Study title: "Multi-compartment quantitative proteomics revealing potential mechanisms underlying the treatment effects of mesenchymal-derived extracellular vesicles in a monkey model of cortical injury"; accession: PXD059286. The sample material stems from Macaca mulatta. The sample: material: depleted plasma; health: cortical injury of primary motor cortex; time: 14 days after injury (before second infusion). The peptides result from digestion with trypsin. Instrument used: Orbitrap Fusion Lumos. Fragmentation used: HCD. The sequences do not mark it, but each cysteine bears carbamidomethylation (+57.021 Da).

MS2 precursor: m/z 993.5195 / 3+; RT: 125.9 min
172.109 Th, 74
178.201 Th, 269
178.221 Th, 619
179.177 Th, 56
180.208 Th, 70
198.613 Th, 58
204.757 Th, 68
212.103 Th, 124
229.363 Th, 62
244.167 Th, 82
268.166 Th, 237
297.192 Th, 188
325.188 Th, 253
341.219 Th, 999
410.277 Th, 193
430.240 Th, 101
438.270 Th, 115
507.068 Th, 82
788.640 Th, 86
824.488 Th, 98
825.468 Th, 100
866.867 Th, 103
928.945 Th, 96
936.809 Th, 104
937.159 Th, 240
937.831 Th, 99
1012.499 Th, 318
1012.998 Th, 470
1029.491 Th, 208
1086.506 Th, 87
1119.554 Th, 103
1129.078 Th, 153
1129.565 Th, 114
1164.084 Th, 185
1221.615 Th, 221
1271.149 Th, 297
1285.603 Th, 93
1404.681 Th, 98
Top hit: LGPGLVDAAQARPSDNCVFSVELQLPPK (fairly high)
Modifications: only the fixed ones
Molecular formula: C131H212N36O41S
Theoretical neutral mass: 2977.5331 Da
Precursor error: +1.2 ppm
Bonds covered: 8 of 27
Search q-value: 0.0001
Measured neutral mass: 2977.537 Da
Ion assignments: 244.167 y2, 341.219 y3, 824.488 y7, 1164.084 y21++, 1221.615 y22++, 1271.149 y23++, 268.166 b3, 325.188 b4, 438.270 b5, 297.192 a4, 410.277 a5, 212.103 int GPG